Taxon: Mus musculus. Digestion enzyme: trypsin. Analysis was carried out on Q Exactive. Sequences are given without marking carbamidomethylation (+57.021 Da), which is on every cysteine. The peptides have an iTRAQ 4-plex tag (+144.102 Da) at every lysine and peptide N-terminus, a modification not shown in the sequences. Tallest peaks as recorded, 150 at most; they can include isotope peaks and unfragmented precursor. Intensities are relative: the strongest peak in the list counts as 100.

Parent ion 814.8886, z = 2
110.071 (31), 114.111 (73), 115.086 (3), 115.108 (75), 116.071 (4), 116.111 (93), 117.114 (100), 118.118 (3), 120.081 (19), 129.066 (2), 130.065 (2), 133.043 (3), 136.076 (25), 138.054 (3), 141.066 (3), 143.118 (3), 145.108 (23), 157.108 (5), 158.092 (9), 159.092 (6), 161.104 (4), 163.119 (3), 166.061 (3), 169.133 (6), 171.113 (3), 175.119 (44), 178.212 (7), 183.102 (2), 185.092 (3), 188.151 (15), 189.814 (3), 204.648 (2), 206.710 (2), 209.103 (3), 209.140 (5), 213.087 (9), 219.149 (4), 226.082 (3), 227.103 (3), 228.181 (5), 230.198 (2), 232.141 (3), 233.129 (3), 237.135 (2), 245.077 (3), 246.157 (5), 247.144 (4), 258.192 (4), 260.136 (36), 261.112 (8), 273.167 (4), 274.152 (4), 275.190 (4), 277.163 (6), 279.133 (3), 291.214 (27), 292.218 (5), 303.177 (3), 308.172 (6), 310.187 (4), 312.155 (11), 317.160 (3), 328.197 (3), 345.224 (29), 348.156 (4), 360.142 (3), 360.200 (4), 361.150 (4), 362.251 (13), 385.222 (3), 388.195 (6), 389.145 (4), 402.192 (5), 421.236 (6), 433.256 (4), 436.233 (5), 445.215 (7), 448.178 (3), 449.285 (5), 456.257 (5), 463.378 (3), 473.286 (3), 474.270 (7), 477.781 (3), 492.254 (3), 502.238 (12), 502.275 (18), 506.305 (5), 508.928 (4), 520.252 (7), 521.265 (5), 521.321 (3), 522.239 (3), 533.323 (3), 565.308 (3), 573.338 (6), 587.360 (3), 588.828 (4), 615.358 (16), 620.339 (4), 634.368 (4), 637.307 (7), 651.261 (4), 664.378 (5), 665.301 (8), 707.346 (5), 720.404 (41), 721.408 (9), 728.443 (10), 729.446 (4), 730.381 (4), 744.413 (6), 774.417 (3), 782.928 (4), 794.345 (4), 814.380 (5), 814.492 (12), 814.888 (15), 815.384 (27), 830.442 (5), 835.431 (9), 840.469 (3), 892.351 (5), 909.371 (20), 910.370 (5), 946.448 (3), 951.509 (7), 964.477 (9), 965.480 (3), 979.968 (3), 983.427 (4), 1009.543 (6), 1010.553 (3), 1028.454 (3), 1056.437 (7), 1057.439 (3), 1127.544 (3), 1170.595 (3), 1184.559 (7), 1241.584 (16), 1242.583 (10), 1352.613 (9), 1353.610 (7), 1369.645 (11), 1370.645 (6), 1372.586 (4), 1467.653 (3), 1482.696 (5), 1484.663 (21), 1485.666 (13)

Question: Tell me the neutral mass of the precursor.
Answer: In daltons, 1627.763, from (m/z − 1.00728) × 2.

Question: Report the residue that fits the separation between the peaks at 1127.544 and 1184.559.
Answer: That is a gap of 57.015, so it matches glycine (G) (residue mass 57.021).

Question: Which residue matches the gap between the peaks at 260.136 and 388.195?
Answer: gap=128.059; residue=glutamine (Q); residue mass=128.059

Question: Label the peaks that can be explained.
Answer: 114.111 -> tag reporter, 115.108 -> tag reporter, 116.111 -> tag reporter, 117.114 -> tag reporter, 118.118 -> tag reporter 13C, 120.081 -> imm F, 136.076 -> imm Y, 143.118 -> int. GL-28, 145.108 -> intact tag, 157.108 -> y(1)-18, 158.092 -> y(1)-17, 171.113 -> int. GL, 175.119 -> y(1), 219.149 -> int. FV-28, 232.141 -> a(1), 245.077 -> int. ED, 247.144 -> int. FV, 260.136 -> b(1), 328.197 -> y(3)-17, 345.224 -> y(3), 360.200 -> a(2), 388.195 -> b(2), 445.215 -> b(3), 456.257 -> y(4)-18, 474.270 -> y(4), 502.238 -> b(4), 573.338 -> y(5), 637.307 -> a(5), 665.301 -> b(5), 720.404 -> y(6), 721.408 -> y(6) 13C, 794.345 -> b(6), 814.888 -> precursor^2, 815.384 -> precursor^2 13C, 835.431 -> y(7), 892.351 -> b(7)-17, 909.371 -> b(7), 910.370 -> b(7) 13C, 964.477 -> y(8), 965.480 -> y(8) 13C, 1056.437 -> b(8), 1057.439 -> b(8) 13C, 1127.544 -> y(9), 1184.559 -> y(10), 1241.584 -> y(11), 1242.583 -> y(11) 13C, 1352.613 -> y(12)-17, 1353.610 -> y(12)-17 13C, 1369.645 -> y(12), 1370.645 -> y(12) 13C

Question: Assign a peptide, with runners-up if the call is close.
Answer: DQGGYEDFVEGLR (confidence 99%)

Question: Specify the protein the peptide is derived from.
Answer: Myosin light chain 1/3, skeletal muscle isoform (Myl1, P05977), residues 119 to 131.